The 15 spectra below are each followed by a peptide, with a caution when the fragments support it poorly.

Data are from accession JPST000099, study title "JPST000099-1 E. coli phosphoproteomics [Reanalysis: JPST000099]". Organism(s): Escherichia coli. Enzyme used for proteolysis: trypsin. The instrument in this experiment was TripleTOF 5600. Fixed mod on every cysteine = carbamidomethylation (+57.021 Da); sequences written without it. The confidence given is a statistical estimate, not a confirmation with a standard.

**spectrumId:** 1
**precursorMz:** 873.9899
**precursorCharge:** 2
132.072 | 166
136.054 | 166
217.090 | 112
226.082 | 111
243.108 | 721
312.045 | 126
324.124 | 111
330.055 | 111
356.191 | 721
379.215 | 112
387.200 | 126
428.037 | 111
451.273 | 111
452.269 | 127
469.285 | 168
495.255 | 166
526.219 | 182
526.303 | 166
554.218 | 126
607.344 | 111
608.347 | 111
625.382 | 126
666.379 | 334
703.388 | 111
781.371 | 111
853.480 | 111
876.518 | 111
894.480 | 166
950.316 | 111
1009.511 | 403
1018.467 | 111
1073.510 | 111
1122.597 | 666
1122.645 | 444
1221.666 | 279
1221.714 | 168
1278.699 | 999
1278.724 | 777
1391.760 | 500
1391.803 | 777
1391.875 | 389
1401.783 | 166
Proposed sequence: NQIIGVLDIDSTVFGR (very strong, 99%)
Labelled peaks:
1278.699	y12
243.108	b2
356.191	b3
1122.597	y10
1391.760	y13
1009.511	y9
1221.666	y11
469.285	b4
526.303	b5
894.480	y8
625.382	b6
379.215	y3
226.082	b2-NH3
451.273	b4-H2O
607.344	b6-H2O
608.347	b6-NH3
781.371	y7
853.480	b8

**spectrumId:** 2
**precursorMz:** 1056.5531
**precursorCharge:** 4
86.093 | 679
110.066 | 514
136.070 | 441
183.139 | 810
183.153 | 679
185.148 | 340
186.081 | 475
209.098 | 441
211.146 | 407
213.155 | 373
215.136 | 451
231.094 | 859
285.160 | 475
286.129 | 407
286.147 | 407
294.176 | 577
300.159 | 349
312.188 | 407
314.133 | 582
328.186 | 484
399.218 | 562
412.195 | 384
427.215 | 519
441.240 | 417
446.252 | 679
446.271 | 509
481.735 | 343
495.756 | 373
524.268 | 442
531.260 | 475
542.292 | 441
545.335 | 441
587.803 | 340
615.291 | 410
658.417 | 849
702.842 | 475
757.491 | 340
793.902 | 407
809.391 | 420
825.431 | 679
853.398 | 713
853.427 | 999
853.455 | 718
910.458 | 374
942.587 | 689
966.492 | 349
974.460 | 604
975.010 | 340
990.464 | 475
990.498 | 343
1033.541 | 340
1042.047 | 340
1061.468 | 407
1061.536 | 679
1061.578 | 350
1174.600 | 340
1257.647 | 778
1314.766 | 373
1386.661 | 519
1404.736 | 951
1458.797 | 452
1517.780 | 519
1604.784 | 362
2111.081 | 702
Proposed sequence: RISEETHHALTELSTNAGYPITETLSGSGDLGQVLVDAIK (strong, 90%)
Labelled peaks:
853.427	b7
658.417	y6
1257.647	b11-H2O
825.431	a7
1061.536	b9
427.215	b7++
1386.661	b12-H2O
1517.780	b13
446.271	y4
328.186	LVD internal
285.160	GQV internal
531.260	b9++
702.842	b12++
990.464	b8
1458.797	y15
545.335	y5
441.240	PITE internal
793.902	b14-H2O++
910.458	b16++
1604.784	b14
300.159	DAI internal
757.491	y7
587.803	b10++
1174.600	b10

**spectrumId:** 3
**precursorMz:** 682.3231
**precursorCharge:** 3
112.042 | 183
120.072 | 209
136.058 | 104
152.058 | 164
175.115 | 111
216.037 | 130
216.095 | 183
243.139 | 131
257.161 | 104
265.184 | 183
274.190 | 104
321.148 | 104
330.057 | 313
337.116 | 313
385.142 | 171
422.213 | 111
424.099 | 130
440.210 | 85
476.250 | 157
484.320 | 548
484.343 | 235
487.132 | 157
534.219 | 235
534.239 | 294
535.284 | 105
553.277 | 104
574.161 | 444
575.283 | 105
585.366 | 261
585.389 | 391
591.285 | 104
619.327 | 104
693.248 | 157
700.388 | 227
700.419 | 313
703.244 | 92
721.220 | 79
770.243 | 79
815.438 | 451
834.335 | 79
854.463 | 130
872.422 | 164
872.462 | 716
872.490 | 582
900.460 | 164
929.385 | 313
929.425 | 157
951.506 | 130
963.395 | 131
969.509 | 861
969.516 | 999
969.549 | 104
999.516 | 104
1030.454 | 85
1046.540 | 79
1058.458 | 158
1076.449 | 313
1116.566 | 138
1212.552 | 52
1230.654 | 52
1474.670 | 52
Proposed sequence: ELLS[Phospho]QYDFPGDDTPIVR (weak, 60%) / ELLSQY[Phospho]DFPGDDTPIVR (weak, 40%)
The doubt is over which residue is modified.
Labelled peaks (best match):
969.509	y9
872.462	y8
484.320	y4
815.438	y7
574.161	S[Phospho]QYD internal
929.385	b7
1076.449	b8
585.366	y5
700.388	y6
385.142	PGDD internal
476.250	y9-H2O++
1116.566	y10
243.139	b2
951.506	y9-H2O
257.161	y2-NH3
274.190	y2

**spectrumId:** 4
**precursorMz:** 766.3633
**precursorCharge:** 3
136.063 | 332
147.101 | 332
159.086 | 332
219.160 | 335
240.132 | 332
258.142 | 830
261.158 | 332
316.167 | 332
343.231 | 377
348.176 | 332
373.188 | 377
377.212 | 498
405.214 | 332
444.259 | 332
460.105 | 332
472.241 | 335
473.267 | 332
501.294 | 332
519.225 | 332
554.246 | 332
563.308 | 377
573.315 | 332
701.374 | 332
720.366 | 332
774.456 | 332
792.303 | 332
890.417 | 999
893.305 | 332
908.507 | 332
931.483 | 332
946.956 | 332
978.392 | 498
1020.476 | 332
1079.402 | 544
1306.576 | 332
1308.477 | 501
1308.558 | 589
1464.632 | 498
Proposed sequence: SAVFIPFAGVTQTWDDY[Phospho]TAK (weak, 45%) / SAVFIPFAGVTQTWDDYT[Phospho]AK (very weak, 10%) / SAVFIPFAGVTQT[Phospho]WDDYTAK (very weak, 5%)
The doubt is over which residue is modified.
Labelled peaks (best match):
258.142	b3
1079.402	y8
1464.632	y12
240.132	b3-H2O
405.214	b4
1020.476	y17++

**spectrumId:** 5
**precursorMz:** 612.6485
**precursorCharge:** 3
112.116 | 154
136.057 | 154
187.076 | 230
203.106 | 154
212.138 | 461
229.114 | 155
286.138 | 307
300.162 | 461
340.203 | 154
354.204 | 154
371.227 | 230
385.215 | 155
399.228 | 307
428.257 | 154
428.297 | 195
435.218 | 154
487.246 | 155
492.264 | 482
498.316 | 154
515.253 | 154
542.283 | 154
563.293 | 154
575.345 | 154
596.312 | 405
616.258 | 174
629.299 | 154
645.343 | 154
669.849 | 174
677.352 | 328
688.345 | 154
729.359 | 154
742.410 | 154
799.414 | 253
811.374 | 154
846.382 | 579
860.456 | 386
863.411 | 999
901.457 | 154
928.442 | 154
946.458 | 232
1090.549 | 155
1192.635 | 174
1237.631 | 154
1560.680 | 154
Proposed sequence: LDAVVFTGGIGENAAM[Oxidation]VR (strong, 90%)
Labelled peaks:
863.411	y8
846.382	y8-NH3
492.264	y4
300.162	b3
860.456	b9
677.352	y6
399.228	b4
799.414	y8-CH4SO
229.114	b2
385.215	DAVV internal
1090.549	y11
563.293	y5

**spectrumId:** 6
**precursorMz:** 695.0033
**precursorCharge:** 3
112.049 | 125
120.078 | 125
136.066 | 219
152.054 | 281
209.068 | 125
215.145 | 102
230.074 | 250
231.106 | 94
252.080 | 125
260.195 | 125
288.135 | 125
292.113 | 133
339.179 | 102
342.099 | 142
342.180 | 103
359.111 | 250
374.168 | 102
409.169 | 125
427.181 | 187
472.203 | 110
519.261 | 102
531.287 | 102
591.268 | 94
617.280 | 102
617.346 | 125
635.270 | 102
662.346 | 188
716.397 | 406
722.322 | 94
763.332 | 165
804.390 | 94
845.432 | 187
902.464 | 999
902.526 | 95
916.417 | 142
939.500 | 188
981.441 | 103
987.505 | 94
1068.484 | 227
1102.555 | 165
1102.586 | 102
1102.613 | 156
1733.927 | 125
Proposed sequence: DNEIYQFASIGEVNQDLK (very strong, 99%)
Labelled peaks:
902.464	y8
716.397	y6
230.074	b2
1068.484	b9
845.432	y7
763.332	b6
342.099	b3-NH3
120.078	imm F
260.195	y2
472.203	b4
342.180	VNQ internal
981.441	b8
635.270	b5
1102.586	y10

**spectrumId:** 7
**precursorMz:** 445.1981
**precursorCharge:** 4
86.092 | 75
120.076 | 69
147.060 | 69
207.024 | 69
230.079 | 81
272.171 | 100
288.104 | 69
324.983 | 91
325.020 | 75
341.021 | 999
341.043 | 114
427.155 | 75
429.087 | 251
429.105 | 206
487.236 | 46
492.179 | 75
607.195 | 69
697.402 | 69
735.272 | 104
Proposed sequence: DGGDFDQFTGATIT[Phospho]PR (weak, 55%) / DGGDFDQFTGAT[Phospho]ITPR (very weak, 30%) / DGGDFDQFT[Phospho]GATITPR (very weak, 5%)
The doubt is over which residue is modified.
Labelled peaks (best match):
735.272	b7
272.171	y2
230.079	b3
492.179	b5
607.195	b6
697.402	y7-H3PO4

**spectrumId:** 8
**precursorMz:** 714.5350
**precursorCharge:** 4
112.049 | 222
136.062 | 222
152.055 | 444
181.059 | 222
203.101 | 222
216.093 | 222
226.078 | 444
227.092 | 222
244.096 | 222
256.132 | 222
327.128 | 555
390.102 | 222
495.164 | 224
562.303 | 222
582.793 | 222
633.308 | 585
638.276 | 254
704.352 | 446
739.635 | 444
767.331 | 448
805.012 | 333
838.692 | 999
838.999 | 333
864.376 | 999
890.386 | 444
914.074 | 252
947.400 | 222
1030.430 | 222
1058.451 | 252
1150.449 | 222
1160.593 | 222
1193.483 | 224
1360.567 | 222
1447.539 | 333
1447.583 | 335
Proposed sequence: NET[Phospho]LTCYNGFKGDGCGHCAACNLR (weak, 45%) / NETLT[Phospho]CYNGFKGDGCGHCAACNLR (very weak, 25%) / NETLTCY[Phospho]NGFKGDGCGHCAACNLR (very weak, 20%)
The doubt is over which residue is modified.
Labelled peaks (best match):
864.376	y7
633.308	y5
327.128	b3-H3PO4
704.352	y6
226.078	b2-H2O
739.635	y19+++
890.386	y16++
1447.583	y13
1058.451	y9
495.164	CYNG internal
244.096	b2
947.400	y17++
1150.449	y20-H2O++

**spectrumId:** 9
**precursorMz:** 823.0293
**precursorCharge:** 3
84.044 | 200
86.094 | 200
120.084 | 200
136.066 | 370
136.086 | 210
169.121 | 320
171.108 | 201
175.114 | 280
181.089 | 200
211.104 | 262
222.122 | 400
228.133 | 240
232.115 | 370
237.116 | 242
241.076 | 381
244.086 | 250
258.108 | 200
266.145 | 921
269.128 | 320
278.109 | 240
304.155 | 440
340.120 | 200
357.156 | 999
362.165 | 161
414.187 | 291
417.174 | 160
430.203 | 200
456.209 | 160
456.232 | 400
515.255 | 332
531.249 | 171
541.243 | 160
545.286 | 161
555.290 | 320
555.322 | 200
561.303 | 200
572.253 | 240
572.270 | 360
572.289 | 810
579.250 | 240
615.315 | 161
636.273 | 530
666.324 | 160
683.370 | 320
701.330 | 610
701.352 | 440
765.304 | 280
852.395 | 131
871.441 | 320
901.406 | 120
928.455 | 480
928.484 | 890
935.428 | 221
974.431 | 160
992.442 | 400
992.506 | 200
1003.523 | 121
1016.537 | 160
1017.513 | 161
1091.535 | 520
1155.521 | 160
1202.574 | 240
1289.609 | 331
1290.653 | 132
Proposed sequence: T[Phospho]LCVVQEGFPTYGGLEGGAM[Oxidation]ER (strong, 90%)
Labelled peaks:
357.156	b3-H3PO4
636.273	y6
456.232	b4-H3PO4
992.442	y10
515.255	y5-CH4SO
1289.609	y13-CH4SO
555.290	b5-H3PO4
579.250	y5
935.428	y9
86.094	imm L/I
84.044	imm E-H2O
974.431	y10-H2O
1155.521	y11

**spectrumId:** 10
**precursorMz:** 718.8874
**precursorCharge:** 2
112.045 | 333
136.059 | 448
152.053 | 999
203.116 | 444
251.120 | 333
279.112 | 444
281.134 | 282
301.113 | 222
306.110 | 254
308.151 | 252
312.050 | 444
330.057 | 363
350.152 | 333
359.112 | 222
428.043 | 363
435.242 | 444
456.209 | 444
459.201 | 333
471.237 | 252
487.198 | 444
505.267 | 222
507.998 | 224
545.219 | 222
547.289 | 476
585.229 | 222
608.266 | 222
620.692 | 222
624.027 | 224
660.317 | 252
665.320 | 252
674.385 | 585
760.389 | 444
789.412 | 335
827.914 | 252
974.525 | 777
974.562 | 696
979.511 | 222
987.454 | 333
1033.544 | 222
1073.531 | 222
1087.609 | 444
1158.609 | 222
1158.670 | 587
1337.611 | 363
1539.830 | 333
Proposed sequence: FMALGSGVIIDADK (strong, 90%)
Labelled peaks:
974.525	y10
1158.670	y12
674.385	y6
279.112	b2
1087.609	y11
251.120	a2
350.152	b3

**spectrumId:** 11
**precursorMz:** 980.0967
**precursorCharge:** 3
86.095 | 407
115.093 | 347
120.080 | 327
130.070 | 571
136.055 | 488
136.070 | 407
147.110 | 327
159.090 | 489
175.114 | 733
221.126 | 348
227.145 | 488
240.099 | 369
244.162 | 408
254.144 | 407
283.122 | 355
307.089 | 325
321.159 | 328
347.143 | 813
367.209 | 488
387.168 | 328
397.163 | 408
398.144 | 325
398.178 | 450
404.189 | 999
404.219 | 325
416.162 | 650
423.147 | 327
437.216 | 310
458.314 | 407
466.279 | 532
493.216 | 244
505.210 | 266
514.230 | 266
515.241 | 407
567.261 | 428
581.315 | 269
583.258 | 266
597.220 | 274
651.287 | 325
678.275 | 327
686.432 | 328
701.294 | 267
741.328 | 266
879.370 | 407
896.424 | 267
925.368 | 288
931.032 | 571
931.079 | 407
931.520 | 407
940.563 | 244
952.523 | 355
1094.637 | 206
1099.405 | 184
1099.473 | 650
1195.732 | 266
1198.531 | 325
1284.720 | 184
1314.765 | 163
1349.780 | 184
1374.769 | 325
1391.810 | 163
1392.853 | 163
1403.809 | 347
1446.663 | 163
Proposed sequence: M[Oxidation]AQLNSQNGVWSCTFVGYCSEVCPK (strong, 90%)
Labelled peaks:
404.189	y3
347.143	b3
1099.473	y9
159.090	imm W
244.162	y2
86.095	imm L/I
879.370	y7
931.079	y24+++
387.168	y3-NH3
120.080	imm F
147.110	y1
1198.531	y10
896.424	b9-CH4SO
1446.663	y12

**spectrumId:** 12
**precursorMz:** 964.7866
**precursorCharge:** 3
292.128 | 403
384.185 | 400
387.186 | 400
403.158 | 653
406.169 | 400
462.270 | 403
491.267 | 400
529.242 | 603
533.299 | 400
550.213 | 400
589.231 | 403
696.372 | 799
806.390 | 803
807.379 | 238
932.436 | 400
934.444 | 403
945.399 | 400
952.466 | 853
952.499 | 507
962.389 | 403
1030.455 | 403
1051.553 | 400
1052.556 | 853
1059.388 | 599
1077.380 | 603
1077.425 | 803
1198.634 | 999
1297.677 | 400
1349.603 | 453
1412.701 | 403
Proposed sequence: YQLNPQGMDTSNMDVFVQQYADTVK (strong, 90%)
Labelled peaks:
1198.634	y10
952.466	y8
806.390	y7-H2O
696.372	y6
1349.603	b12
292.128	b2
934.444	y8-H2O
1030.455	b9-NH3
1412.701	y12
533.299	y5
932.436	b8
1051.553	y9
1297.677	y11
807.379	y7-NH3

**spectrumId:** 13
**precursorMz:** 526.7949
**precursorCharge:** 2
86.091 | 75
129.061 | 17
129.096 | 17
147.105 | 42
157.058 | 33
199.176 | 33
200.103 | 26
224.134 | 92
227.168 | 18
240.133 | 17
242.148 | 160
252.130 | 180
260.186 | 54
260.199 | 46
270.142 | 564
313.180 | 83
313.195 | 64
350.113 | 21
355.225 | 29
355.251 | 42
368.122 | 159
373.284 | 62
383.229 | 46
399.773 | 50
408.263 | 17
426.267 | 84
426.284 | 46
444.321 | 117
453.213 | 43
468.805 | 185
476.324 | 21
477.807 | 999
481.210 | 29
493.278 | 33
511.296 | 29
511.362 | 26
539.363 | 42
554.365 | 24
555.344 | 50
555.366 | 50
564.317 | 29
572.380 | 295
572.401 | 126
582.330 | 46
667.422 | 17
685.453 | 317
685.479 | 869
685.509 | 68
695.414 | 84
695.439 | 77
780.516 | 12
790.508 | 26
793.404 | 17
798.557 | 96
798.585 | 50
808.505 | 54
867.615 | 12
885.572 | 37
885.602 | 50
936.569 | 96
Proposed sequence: S[Phospho]SLIQALLK (strong, 85%) / SS[Phospho]LIQALLK (very weak, 10%)
The doubt is over which residue is modified.
Labelled peaks (best match):
477.807	prec-H3PO4++
270.142	b3-H3PO4
685.453	y6
572.380	y5
368.122	b3
444.321	y4
798.557	y7
695.414	b7-H3PO4
373.284	y3
808.505	b8-H3PO4
399.773	y7++
555.344	y5-NH3
260.199	y2
383.229	b4-H3PO4
582.330	b6-H3PO4
453.213	a4
885.572	y8
157.058	b2-H3PO4
481.210	b4
511.296	b5-H3PO4
200.103	QA internal
350.113	b3-H2O
793.404	b7

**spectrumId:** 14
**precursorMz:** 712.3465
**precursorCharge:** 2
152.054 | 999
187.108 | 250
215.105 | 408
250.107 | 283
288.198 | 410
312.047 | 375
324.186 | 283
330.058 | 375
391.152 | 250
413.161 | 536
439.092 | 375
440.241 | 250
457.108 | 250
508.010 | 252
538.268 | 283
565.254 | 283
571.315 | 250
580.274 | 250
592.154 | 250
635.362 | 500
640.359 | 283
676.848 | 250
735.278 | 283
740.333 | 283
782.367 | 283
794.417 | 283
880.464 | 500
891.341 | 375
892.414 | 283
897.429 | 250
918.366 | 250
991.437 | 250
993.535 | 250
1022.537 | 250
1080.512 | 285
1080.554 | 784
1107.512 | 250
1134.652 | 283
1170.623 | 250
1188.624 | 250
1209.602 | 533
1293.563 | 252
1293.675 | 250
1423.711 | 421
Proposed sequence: DVESLNMFAELR (strong, 90%)
Labelled peaks:
1080.554	y9
413.161	b4-H2O
1209.602	y10
635.362	y5
288.198	y2
215.105	b2
187.108	a2
993.535	y8

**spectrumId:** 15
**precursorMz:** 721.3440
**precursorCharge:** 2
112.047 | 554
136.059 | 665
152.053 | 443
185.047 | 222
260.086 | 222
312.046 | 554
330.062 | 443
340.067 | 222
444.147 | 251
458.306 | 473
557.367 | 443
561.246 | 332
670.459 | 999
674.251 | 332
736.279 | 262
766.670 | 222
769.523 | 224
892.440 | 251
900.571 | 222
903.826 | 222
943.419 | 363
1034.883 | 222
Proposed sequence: DSGS[Phospho]DMVLVGLLR (strong, 90%) / DS[Phospho]GSDMVLVGLLR (very weak, 10%)
The doubt is over which residue is modified.
Labelled peaks (best match):
670.459	y6
458.306	y4
557.367	y5
943.419	b10-H3PO4
674.251	b7-H3PO4
769.523	y7
260.086	b3
900.571	y8